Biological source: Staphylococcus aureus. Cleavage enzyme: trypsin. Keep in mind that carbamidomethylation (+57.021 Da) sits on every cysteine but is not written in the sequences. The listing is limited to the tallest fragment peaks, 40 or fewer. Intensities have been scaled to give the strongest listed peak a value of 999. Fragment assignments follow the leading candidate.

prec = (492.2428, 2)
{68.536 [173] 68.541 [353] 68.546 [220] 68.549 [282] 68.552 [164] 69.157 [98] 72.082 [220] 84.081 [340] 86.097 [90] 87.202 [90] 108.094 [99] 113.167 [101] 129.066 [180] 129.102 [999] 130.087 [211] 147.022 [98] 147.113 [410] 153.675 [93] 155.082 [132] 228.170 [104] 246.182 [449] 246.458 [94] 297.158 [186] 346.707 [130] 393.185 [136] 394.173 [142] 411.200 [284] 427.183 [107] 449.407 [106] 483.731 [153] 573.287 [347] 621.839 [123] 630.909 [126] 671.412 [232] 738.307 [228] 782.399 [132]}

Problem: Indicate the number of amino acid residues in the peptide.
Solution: Its length is 9 residues.

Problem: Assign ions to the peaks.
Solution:
m/z 147.113: y_1
m/z 246.182: y_2
m/z 573.287: y_5
m/z 297.158: b_3
m/z 411.200: b_4
m/z 738.307: b_7
m/z 129.102: y_1-H2O
m/z 130.087: y_1-NH3
m/z 228.170: y_2-H2O
m/z 393.185: b_4-H2O
m/z 394.173: b_4-NH3
m/z 483.731: prec-NH3^2+
m/z 427.183: internal PDDV
m/z 72.082: imm. V
m/z 84.081: imm. K-NH3

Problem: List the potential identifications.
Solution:
1. [Gln->pyro-Glu]-QGKNPDDVK | secure, 99%